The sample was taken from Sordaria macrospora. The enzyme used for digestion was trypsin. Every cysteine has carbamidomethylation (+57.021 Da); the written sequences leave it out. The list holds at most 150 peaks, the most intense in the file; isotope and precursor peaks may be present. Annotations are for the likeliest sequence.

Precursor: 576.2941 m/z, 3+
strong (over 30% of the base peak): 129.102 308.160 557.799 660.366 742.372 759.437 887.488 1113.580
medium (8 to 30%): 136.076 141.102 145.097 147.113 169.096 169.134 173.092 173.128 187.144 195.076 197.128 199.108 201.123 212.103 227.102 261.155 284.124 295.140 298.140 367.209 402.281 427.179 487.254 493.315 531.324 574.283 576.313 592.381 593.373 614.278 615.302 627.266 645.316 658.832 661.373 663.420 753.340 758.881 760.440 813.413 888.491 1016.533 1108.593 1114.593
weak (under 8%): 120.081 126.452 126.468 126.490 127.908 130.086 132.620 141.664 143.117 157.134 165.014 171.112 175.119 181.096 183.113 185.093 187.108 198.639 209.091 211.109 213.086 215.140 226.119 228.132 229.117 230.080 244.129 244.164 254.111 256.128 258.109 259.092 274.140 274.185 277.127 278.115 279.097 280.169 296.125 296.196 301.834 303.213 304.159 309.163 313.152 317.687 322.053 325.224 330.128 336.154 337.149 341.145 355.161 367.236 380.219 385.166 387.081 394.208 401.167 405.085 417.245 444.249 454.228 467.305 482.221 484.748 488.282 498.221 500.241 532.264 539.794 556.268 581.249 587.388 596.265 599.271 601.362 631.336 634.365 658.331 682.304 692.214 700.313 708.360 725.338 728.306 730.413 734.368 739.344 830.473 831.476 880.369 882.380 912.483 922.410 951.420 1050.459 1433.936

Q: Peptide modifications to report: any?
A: No reportable modification.

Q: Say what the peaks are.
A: y1 147.113, y2 303.213, y3 402.281, y4 531.324, y5 660.366, y6 759.437, y6(2+) 380.219, y7 830.473, y8 887.488, y8(2+) 444.249, y9 1016.533, y10 1113.580, y12(2+) 658.331, b2 212.103, b3 313.152, b6 614.278, y1-18 129.102, y1-17 130.086, b2-17 195.076, b3-18 295.140, b3-17 296.125, b4-18 394.208, b5-17 482.221, b6-18 596.265, b9-17 880.369, int GAV 228.132, int EGA 258.109, int PEG 284.124, int PEGA 355.161, int PEGAV 454.228, y5 M+1 661.373, y6 M+1 760.440, y7 M+1 831.476, y8 M+1 888.491

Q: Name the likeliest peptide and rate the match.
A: NPTVSDPEGAVEEVRK (0.99)

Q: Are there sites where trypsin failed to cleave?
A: 1 found, after R15.

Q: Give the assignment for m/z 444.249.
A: At m/z 444.249: y8(2+), corresponding to the last 8 residues (GAVEEVRK), charge 2+.

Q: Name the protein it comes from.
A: tRNA nucleotidyltransferase (SMACR_03810, A0A8S9A8F0), residues 597 to 612.

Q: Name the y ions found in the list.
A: y1, y2, y3, y4, y5, y6, y7, y8, y9, y10 and y12.